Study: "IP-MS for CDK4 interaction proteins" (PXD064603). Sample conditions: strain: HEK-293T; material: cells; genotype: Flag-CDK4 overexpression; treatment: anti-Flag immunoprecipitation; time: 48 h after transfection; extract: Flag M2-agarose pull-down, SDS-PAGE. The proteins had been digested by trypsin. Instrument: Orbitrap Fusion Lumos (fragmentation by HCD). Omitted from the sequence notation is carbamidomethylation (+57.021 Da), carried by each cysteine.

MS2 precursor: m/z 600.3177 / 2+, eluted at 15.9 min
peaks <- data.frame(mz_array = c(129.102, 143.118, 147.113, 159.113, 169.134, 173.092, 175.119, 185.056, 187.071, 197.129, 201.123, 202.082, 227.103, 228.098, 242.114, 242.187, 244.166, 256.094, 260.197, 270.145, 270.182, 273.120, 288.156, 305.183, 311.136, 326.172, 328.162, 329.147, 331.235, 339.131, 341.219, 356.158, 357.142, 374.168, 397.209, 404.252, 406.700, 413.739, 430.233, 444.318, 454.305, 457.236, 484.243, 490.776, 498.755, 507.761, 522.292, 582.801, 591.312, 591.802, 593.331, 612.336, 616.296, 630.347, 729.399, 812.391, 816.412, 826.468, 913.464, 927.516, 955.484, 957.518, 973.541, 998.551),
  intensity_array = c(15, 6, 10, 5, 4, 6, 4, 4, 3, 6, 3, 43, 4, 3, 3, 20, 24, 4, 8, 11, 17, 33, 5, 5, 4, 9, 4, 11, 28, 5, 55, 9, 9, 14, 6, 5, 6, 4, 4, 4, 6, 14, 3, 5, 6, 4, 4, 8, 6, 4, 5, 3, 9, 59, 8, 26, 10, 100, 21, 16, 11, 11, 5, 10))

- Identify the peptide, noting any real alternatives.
  SNATPVPEVASK
Confidence: almost certain

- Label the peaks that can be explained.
  y(1)-H2O (129.102), y(1) (147.113), int. PV-CO (169.134), int. AT (173.092), b(2)-NH3 (185.056), int. PV (197.129), b(2) (202.082), int. PE (227.103), b(3)-NH3 (256.094), int. ATP (270.145), b(3) (273.120), y(3)-NH3 (288.156), y(3) (305.183), int. VPE (326.172), b(4)-H2O (356.158), b(4)-NH3 (357.142), b(4) (374.168), int. PEVA (397.209), y(4) (404.252), y(8) 2+ (413.739), int. PEVAS (484.243), y(10)-H2O 2+ (490.776), int. PVPEV (522.292), p-H2O 2+ (591.312), p-NH3 2+ (591.802), int. PVPEVA (593.331), y(6)-H2O (612.336), y(6) (630.347), y(8) (826.468), y(9) (927.516), y(10) (998.551)

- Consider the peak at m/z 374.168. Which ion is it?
  Ion: b(4). m/z: 374.168. Corresponds to the first 4 residues (SNAT), charge 1+.

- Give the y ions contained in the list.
  y1, y3, y4, y6, y8, y9 and y10.